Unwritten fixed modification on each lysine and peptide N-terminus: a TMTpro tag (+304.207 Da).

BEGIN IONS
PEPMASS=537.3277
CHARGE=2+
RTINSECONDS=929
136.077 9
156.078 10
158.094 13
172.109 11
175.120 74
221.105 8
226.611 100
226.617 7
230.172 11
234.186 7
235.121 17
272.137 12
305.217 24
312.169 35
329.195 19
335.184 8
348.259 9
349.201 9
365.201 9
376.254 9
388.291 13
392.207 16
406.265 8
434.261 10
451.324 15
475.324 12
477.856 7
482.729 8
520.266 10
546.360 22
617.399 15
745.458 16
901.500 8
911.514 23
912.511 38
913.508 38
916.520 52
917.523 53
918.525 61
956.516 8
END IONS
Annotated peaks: 175.120 [y1] | 329.195 [y3] | 376.254 [b1] | 475.324 [b2] | 546.360 [b3] | 617.399 [b4] | 745.458 [b5] | 158.094 [y1-NH3] | 312.169 [y3-NH3] | 348.259 [a1] | 305.217 [whole tag]
Candidates, best first:
1. AVAAQPGR [very strong]
Elemental formula: C40[13C]7H81N13[15N]2O13; Monoisotopic mass: 1072.6314 Da; Matched intensity: 30%; Bond coverage: 6 of 7; Protein match: Histone acetyltransferase KAT5 (Kat5, Q8CHK4); Protein positions: 179-186; Species: Mus musculus; Neutral mass: 1072.641 Da

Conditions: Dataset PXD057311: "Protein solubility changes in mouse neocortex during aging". In terms of species, the sample is from Mus musculus. Conditions of this sample: run type: fraction series; material: neocortex; fraction: basic pH fraction 54. Proteolytic enzyme: trypsin. Acquisition details: instrument Orbitrap Exploris 480, fragmentation HCD.